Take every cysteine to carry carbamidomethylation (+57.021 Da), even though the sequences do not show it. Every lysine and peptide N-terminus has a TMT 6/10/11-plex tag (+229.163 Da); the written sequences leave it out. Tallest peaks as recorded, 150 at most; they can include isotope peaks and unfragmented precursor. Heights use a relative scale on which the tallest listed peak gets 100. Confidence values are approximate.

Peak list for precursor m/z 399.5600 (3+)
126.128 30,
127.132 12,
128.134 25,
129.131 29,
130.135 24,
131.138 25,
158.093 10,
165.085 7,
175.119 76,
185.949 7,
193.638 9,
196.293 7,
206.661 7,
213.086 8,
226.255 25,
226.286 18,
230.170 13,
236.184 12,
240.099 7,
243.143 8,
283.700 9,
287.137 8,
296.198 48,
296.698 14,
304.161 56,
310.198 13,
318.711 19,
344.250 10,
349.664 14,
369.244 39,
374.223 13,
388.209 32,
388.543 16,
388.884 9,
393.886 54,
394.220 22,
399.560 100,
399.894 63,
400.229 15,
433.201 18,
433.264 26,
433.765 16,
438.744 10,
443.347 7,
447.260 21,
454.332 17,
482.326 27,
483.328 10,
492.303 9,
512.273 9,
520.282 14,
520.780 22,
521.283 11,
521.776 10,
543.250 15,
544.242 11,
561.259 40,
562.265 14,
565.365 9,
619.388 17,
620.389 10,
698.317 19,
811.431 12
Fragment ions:
y1 +R: 175.12
y2 +E: 304.16
y3 +E: 433.20
y4 +Q: 561.26
y5 +H: 698.32
y5(2+): 349.66
b1(2+) +R: 193.64
b3(2+) +LH: 318.71
b5(2+) +QE: 447.26
y1-NH3: 158.09
y2-NH3: 287.14
y4-H2O: 543.25
y4-NH3: 544.24
b2-NH3: 482.33
b3-NH3: 619.39
b3-NH3(2+): 310.20
b4-NH3(2+): 374.22
b5-NH3(2+): 438.74
precursor-NH3(3+): 393.89
precursor(3+): 399.56
tag ion: 230.17
reporter: 126.13
reporter: 127.13
reporter: 128.13
reporter: 129.13
reporter: 130.14
reporter: 131.14
precursor-NH3(3+) 13C: 394.22
precursor(3+) 13C: 399.89
precursor(3+) 13C2: 400.23
b2-NH3 13C: 483.33
y4 13C: 562.27
b3-NH3 13C: 620.39
First choice: RLHQEER (0.99)
Molecular formula: C47[13C]4H86N17[15N]O15
Monoisotopic mass: 1195.6625 Da
Error: -3.6 ppm
Explained intensity: 66%
Protein match: Septin-10 (SEPTIN10, Q9P0V9)
Protein positions: 397-403
Measured neutral mass: 1195.658 Da
Residues the ladder does not order: none

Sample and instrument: Sample source (organism): Homo sapiens. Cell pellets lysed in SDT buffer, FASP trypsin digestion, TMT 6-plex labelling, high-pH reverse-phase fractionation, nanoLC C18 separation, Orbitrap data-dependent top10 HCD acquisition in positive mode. Sample details: strain: SaOS-2; material: osteosarcoma cells; tmt mix: MST4 overexpression and empty vector control, three replicates each. Peptides were generated by digestion with trypsin. These are HCD spectra acquired on Orbitrap Fusion.